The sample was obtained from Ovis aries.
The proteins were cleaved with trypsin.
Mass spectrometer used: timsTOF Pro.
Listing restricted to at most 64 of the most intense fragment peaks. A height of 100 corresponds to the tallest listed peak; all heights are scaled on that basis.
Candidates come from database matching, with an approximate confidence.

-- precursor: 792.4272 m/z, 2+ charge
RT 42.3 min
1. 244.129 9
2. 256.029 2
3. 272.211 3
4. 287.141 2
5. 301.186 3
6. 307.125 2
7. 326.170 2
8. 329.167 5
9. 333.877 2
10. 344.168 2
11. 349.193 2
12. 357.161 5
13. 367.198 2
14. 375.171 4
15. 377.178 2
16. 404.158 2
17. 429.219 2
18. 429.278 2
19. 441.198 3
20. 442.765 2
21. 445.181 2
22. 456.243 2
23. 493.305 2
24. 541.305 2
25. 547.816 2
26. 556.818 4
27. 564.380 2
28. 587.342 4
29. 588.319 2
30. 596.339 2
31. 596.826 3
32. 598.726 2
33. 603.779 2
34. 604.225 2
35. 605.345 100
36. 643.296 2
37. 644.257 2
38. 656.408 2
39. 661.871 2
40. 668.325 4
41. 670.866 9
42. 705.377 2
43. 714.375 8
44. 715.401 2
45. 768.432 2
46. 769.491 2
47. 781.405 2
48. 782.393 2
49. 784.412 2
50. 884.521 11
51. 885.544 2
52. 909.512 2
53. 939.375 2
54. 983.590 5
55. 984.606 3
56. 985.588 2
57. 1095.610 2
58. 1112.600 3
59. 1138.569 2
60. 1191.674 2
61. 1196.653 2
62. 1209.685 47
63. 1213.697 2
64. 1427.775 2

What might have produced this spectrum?
(carb)-ISMPEVDLNLKGPK
ID confidence: probable

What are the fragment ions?
605.345 -> y11^2+; 1209.685 -> y11; 884.521 -> y8; 244.129 -> b2; 670.866 -> y12^2+; 714.375 -> y13^2+; 357.161 -> b3-18; 983.590 -> y9; 668.325 -> internal PEVDLN; 556.818 -> y10^2+; 375.171 -> b3; 596.826 -> y11-17^2+; 301.186 -> y3; 441.198 -> internal PEVD; 656.408 -> y6; 769.491 -> y7; 1095.610 -> y10-17; 547.816 -> y10-18^2+; 705.377 -> y13-18^2+; 429.278 -> y4; 596.339 -> y11-18^2+; 1191.674 -> y11-18; 326.170 -> internal PEV; 442.765 -> y8^2+; 456.243 -> internal DLNL; 661.871 -> y12-18^2+; 1427.775 -> y13

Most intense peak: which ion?
The ion y11^2+ gives the peak at m/z 605.345; it corresponds to the last 11 residues (PEVDLNLKGPK), charge 2+.

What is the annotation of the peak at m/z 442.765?
The ion y8^2+ gives the peak at m/z 442.765; it corresponds to the last 8 residues (DLNLKGPK), charge 2+.